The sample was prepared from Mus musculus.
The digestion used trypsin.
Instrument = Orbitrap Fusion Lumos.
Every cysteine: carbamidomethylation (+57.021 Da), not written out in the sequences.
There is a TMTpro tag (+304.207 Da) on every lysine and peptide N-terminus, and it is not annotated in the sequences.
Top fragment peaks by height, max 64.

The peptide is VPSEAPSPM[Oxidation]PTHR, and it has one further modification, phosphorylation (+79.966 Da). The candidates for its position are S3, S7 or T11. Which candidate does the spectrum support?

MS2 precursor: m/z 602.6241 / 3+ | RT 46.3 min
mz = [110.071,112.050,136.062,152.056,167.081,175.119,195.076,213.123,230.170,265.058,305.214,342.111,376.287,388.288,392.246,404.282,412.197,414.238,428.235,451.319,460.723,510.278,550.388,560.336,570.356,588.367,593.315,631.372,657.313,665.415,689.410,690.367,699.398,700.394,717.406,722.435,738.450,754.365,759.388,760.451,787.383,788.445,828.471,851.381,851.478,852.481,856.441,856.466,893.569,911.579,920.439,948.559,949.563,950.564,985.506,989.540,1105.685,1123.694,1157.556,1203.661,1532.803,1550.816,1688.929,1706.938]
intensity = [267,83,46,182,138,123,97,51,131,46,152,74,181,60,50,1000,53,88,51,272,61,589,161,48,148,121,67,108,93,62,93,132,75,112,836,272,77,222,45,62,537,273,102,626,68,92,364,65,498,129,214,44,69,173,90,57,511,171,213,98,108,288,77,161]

The modification is on S7: VPSEAPS[Phospho]PM[Oxidation]PTHR. Looking at b3 at 588.367, b4 at 717.406 and b5 at 788.445, the match is with S7, not with S3. With the modification on S7 there is a fit to y4 at 510.278, y5 at 657.313 and y6 at 754.365; with it on T11 there is not.

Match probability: 0.99
Assignments:
| m/z | ion |
|---|---|
| 175.119 | y1 |
| 510.278 | y4 |
| 657.313 | y5 |
| 754.365 | y6 |
| 404.282 | b1 |
| 588.367 | b3 |
| 717.406 | b4 |
| 788.445 | b5 |
| 593.315 | y5-CH4SO |
| 690.367 | y6-CH4SO |
| 412.197 | y7-H3PO4++ |
| 920.439 | y8-H3PO4 |
| 460.723 | y8-H3PO4++ |
| 570.356 | b3-H2O |
| 699.398 | b4-H2O |
| 376.287 | a1 |
| 689.410 | a4 |
| 760.451 | a5 |
| 110.071 | immonium H |
| 305.214 | intact tag |